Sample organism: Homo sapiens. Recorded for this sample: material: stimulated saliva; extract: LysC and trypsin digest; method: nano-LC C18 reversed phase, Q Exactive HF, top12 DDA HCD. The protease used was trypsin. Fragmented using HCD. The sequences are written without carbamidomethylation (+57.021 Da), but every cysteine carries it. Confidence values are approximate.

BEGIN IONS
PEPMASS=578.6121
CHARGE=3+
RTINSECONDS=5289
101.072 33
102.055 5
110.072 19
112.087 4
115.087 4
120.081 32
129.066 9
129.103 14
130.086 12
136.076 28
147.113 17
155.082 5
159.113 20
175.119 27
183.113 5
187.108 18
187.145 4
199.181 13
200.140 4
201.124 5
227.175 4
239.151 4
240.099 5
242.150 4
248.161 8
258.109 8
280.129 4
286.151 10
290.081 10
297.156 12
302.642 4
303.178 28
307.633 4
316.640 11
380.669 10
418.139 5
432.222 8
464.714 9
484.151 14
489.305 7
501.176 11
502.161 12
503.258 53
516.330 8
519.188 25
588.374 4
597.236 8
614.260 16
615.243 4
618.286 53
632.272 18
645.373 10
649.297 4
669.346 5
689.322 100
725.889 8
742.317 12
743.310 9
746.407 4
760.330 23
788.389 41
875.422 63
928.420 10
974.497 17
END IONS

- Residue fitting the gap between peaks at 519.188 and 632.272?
  The gap is 113.084, which matches leucine or isoleucine (L/I), residue mass 113.084.

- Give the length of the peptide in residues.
  Its length is 15 residues.

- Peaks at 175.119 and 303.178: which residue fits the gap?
  The interval measures 128.059 and matches glutamine (Q), residue mass 128.059.

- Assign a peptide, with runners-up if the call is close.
  QCQ[Deamidated]TLQVSVADAEQR
Conf.: 90%
Alternatives: Q[Deamidated]CQTLQVSVADAEQR (10%)
Localization is not certain.

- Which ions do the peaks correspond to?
  101.072: a1+ | 102.055: immonium E | 112.087: immonium R-NH3 | 159.113: internal VS-CO | 175.119: y1+ | 187.108: internal VS | 240.099: internal EQ-H2O | 242.150: internal LQ | 258.109: internal EQ | 286.151: y2-NH3+ | 290.081: internal CQ[Deamidated] | 303.178: y2+ | 418.139: b3+ | 432.222: y3+ | 501.176: b4-H2O+ | 502.161: b4-NH3+ | 503.258: y4+ | 519.188: b4+ | 614.260: b5-H2O+ | 615.243: b5-NH3+ | 618.286: y5+ | 632.272: b5+ | 689.322: y6+ | 742.317: b6-H2O+ | 743.310: b6-NH3+ | 760.330: b6+ | 788.389: y7+ | 875.422: y8+ | 928.420: b8-H2O+ | 974.497: y9+

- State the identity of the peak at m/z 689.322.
  m/z 689.322, ion y6+, the last 6 residues (ADAEQR), charge 1+.